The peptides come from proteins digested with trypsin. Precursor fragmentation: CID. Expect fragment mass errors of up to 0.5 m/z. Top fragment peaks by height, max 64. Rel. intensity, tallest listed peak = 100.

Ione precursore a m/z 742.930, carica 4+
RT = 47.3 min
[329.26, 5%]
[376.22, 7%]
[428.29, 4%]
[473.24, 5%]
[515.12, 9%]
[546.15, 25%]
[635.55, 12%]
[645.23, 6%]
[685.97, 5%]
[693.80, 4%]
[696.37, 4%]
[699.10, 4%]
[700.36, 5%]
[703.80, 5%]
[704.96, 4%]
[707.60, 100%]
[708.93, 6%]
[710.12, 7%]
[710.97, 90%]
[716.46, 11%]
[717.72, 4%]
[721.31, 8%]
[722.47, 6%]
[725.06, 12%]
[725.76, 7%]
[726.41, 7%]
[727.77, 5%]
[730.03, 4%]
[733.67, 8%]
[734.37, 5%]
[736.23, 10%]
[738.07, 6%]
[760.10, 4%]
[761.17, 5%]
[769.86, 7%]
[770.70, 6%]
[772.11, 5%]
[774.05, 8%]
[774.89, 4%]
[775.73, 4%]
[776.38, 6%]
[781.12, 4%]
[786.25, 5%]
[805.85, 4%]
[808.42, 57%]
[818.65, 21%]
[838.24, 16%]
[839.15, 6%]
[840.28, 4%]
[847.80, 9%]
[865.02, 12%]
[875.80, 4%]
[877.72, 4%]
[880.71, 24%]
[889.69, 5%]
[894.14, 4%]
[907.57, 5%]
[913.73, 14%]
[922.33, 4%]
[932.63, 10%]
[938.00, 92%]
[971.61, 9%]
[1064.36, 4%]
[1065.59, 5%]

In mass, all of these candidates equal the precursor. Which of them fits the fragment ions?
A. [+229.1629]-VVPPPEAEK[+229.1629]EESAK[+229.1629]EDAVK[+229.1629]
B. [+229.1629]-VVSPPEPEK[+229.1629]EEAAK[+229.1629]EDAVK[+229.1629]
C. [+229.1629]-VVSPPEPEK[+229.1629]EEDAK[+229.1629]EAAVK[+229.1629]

B
b and y ion matches: 13 for A, 23 for B and 21 for C.

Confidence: 0.99
Matched peaks:
y13^3 or b9^2 710.97
b16^3 808.42
y3 546.15
y18^3 880.71
y16^3 818.65
b6 838.24
b18^3 865.02
y11^3 635.55
y17^3 847.80
b3 515.12
y10^2 774.05
y1 376.22
b6 M+1 839.15
b8 1064.36
b12^2 875.80